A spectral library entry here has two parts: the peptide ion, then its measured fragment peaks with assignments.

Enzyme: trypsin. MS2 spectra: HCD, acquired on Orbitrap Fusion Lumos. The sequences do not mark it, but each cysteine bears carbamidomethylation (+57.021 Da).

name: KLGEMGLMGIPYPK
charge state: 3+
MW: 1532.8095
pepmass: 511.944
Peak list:
104.053 <33> immonium M | 110.072 <5> | 115.087 <5> | 120.081 <45> | 129.103 <31> y1-H2O |
130.087 <6> y1-NH3 | 136.076 <19> immonium Y | 143.118 <17> int(LG-CO) | 147.113 <13> y1 | 159.092 <7> |
166.087 <5> | 171.113 <4> int(LG) | 173.129 <7> | 175.119 <6> | 183.150 <5> |
185.165 <5> | 186.124 <5> | 188.071 <15> | 189.070 <5> int(MG) | 191.118 <10> |
197.129 <4> | 199.181 <14> | 201.124 <8> | 205.098 <9> | 219.150 <5> |
226.156 <12> y2-H2O | 227.176 <5> | 233.129 <11> int(PY-CO) | 233.166 <30> | 235.108 <10> |
244.166 <100> y2 | 247.145 <4> | 251.122 <6> | 252.645 <16> y4 2+ | 253.119 <35> |
261.124 <9> int(PY) | 261.160 <18> | 302.154 <5> int(MGL) | 348.193 <11> | 407.230 <9> y3 |
418.243 <4> | 428.252 <6> b4 | 431.706 <4> | 462.247 <4> | 488.219 <7> |
489.280 <6> | 504.283 <100> y4 | 527.263 <5> | 560.316 <10> | 588.318 <5> a6 |
598.304 <6> b6-H2O | 616.314 <41> b6 | 617.369 <6> y5 | 640.347 <19> | 645.371 <4> |
674.389 <65> y6 | 688.375 <10> | 701.403 <10> a7 | 711.388 <5> b7-H2O | 729.398 <65> b7 |
795.409 <10> | 805.430 <29> y7 | 860.440 <5> b8 | 917.460 <36> b9
Match confidence: 0.99

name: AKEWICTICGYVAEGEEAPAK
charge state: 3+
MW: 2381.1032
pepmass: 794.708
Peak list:
120.081 <58> | 129.103 <50> y1-H2O | 136.076 <93> immonium Y | 143.118 <20> | 147.113 <23> y1 |
157.134 <14> | 159.092 <23> immonium W | 169.134 <11> | 171.113 <12> | 173.129 <19> |
173.451 <16> | 175.119 <20> | 185.165 <14> | 187.145 <18> | 199.181 <14> |
200.140 <15> b2 | 201.124 <20> y2-NH3 | 207.113 <16> | 213.160 <12> | 215.140 <17> |
217.098 <18> | 228.135 <13> | 235.108 <17> | 272.173 <37> | 283.145 <23> |
288.135 <52> | 306.146 <19> | 311.140 <11> | 315.204 <38> y3 | 374.245 <13> |
386.241 <12> y4 | 400.231 <21> | 403.162 <11> | 409.192 <12> | 437.187 <13> |
458.252 <13> | 515.259 <29> b4 | 587.303 <18> | 628.345 <22> b5 | 644.307 <47> |
685.365 <100> | 701.348 <47> y7 | 709.825 <15> | 787.411 <17> | 793.070 <14> |
798.448 <39> | 830.391 <40> y8 | 875.441 <15> | 901.428 <81> y9 | 926.507 <27> |
945.452 <12> | 974.480 <32> | 976.489 <24> | 1000.499 <32> y10 | 1016.533 <11> |
1039.502 <17> | 1041.534 <74> | 1134.562 <13> | 1154.619 <50> | 1172.606 <19> |
1220.578 <19> y12 | 1285.654 <14> | 1287.605 <18> | 1382.622 <13> b11
Match confidence: 0.99

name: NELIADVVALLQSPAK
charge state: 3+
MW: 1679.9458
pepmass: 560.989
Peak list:
120.081 <6> | 129.103 <7> y1-H2O | 133.086 <6> | 143.118 <13> int(VA-CO) | 147.113 <9> y1 |
157.134 <18> int(IA-CO) | 171.113 <6> int(VA) | 173.453 <5> | 185.129 <9> int(IA) | 199.072 <4> |
199.181 <16> int(LI-CO) | 216.098 <21> a2 | 226.083 <10> b2-H2O | 227.176 <9> int(LI) | 242.151 <5> int(LQ) |
244.093 <33> b2 | 284.198 <4> int(VAL) | 286.141 <5> int(ADV) | 300.156 <10> int(IAD) | 312.981 <5> |
315.204 <42> y3 | 322.193 <7> y6 2+ | 329.183 <6> a3 | 345.214 <5> | 357.178 <43> b3 |
367.047 <4> | 369.044 <6> | 371.230 <4> | 378.736 <6> y7 2+ | 385.209 <5> y4-NH3 |
399.225 <6> int(IADV) | 402.236 <46> y4 | 413.241 <7> int(LIAD) | 427.736 <13> | 456.246 <5> |
463.254 <9> | 470.262 <25> b4 | 498.293 <5> | 512.284 <9> y5-H2O | 513.268 <14> y5-NH3 |
517.299 <6> | 530.295 <53> y5 | 541.299 <7> b5 | 569.331 <7> | 630.383 <8> |
642.310 <10> | 643.379 <100> y6 | 656.326 <40> b6 | 682.415 <6> | 706.365 <7> |
727.398 <7> a7 | 737.385 <5> b7-H2O | 738.370 <14> b7-NH3 | 755.394 <49> b7 | 756.463 <64> y7 |
826.437 <4> | 827.500 <96> y8 | 837.438 <5> b8-NH3 | 854.463 <14> b8 | 908.474 <6> b9-NH3 |
925.500 <15> b9 | 926.569 <15> y9 | 986.552 <4> | 1211.703 <5> y12
Match confidence: 0.99

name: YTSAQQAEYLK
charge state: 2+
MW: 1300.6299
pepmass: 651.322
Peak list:
101.071 <8> immonium Q | 119.050 <3> | 120.081 <3> | 129.103 <26> y1-H2O | 130.087 <12> y1-NH3 |
131.082 <8> int(SA-CO) | 136.076 <100> immonium Y | 145.098 <3> | 147.113 <25> y1 | 159.077 <6> int(SA) |
161.093 <4> int(TS-CO) | 171.077 <6> int(TS-H2O) | 173.093 <4> int(AE-CO) | 175.087 <3> | 189.088 <4> int(TS) |
192.103 <62> | 200.104 <5> int(AQ) | 200.140 <6> | 201.088 <3> int(AE) | 202.087 <7> |
219.114 <3> | 230.082 <5> | 237.124 <77> a2 | 240.099 <3> | 242.115 <5> |
244.130 <3> | 247.109 <21> b2-H2O | 257.126 <4> int(QQ) | 260.198 <14> y2 | 265.119 <27> b2 |
269.126 <4> int(SAQ-H2O) | 287.136 <4> int(SAQ) | 311.137 <4> int(QAE-H2O) | 316.131 <8> | 329.147 <4> int(QAE) |
334.141 <20> b3-H2O | 364.152 <4> int(AEY) | 405.179 <5> b4-H2O | 415.196 <3> int(SAQQ) | 423.263 <18> y3 |
431.229 <5> y7-H2O 2+ | 440.180 <5> | 486.233 <3> | 510.264 <3> y9-H2O 2+ | 552.305 <11> y4 |
565.827 <3> | 597.266 <3> | 603.244 <3> | 615.276 <5> | 623.343 <22> y5 |
733.390 <3> y6-H2O | 734.377 <8> y6-NH3 | 751.402 <21> y6 | 778.341 <5> | 818.429 <5> |
845.475 <3> | 861.451 <3> y7-H2O | 862.437 <11> y7-NH3 | 879.461 <16> y7 | 931.513 <6> |
950.498 <16> y8 | 1020.510 <3> y9-NH3 | 1037.531 <50> y9 | 1138.578 <9> y10
Match confidence: 0.99

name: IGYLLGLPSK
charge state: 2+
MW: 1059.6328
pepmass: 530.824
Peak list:
84.045 <4> | 84.081 <5> immonium K-NH3 | 86.097 <100> immonium L/I | 101.071 <2> | 102.055 <2> |
104.053 <5> | 110.072 <10> | 116.071 <3> | 120.081 <33> | 129.103 <9> y1-H2O |
130.087 <2> y1-NH3 | 136.076 <37> immonium Y | 143.118 <6> a2 | 147.113 <6> y1 | 156.077 <18> |
157.134 <2> | 159.092 <4> | 171.113 <7> b2 | 173.129 <4> | 175.120 <3> |
183.113 <5> | 187.145 <3> | 199.181 <5> int(LL-CO) | 201.124 <14> | 203.119 <15> |
204.135 <5> | 215.140 <3> | 219.150 <2> | 227.176 <3> int(LL) | 229.119 <19> |
233.166 <5> | 234.146 <2> y2 | 239.096 <4> | 244.166 <3> | 249.161 <6> int(YL-CO) |
251.122 <10> | 261.160 <3> | 277.156 <3> int(YL) | 289.156 <2> | 313.188 <2> y3-H2O |
317.220 <3> | 318.182 <2> | 331.199 <25> y3 | 334.177 <16> b3 | 342.204 <4> |
344.140 <2> | 409.744 <2> | 419.267 <4> a4 | 447.262 <4> b4 | 475.289 <6> |
501.305 <16> y5 | 576.337 <18> | 590.766 <3> | 614.389 <18> y6 | 646.368 <2> |
655.287 <5> | 705.395 <2> | 720.807 <3> | 723.405 <27> | 727.472 <10> y7 |
836.489 <17> | 890.536 <4> y8 | 947.557 <10> y9 | 951.515 <13>
Match confidence: 0.99